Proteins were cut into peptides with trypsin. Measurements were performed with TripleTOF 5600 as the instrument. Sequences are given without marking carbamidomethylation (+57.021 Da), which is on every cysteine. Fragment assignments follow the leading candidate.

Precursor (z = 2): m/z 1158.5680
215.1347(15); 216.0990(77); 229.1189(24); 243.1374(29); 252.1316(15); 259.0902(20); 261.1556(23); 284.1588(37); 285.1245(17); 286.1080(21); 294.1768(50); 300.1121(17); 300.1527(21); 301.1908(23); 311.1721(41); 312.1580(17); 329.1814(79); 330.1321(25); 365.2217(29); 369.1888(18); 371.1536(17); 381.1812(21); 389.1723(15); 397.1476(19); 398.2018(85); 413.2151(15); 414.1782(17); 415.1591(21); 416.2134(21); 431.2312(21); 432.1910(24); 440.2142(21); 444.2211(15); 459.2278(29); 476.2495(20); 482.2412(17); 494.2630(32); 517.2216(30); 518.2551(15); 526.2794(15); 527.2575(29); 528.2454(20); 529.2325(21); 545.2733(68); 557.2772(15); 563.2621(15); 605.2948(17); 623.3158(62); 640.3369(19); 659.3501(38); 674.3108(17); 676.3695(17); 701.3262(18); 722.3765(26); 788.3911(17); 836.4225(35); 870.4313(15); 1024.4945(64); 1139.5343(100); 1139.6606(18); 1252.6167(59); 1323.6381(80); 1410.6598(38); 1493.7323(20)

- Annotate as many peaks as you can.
  216.0990 [b2]; 229.1189 [int LD]; 243.1374 [int IE]; 294.1768 [y2]; 301.1908 [a3]; 311.1721 [b3-H2O]; 312.1580 [b3-NH3]; 329.1814 [b3]; 330.1321 [int EEA]; 365.2217 [y3]; 398.2018 [b4-H2O]; 416.2134 [b4]; 476.2495 [y4-H2O]; 494.2630 [y4]; 545.2733 [b5-H2O]; 605.2948 [y5-H2O]; 623.3158 [y5]; 659.3501 [b6-NH3]; 676.3695 [b6]; 722.3765 [y6]; 788.3911 [b7-NH3]; 836.4225 [y7]; 1024.4945 [y9]; 1139.5343 [y10]; 1252.6167 [y11]; 1323.6381 [y12]; 1410.6598 [y13]; 1493.7323 [y14-H2O]

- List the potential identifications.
  NTLSFIETSALDSTNVEEAFK
Certainty: 0.99

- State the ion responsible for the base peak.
  At m/z 1139.5343: y10, corresponding to the last 10 residues (DSTNVEEAFK), charge 1+.

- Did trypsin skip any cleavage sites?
  Missed cleavages: none.

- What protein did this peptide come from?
  small monomeric GTPase (GSONMT00008950001, A0A060X0Q9), residues 146 to 166 (not unique: other genes encoding it, 9).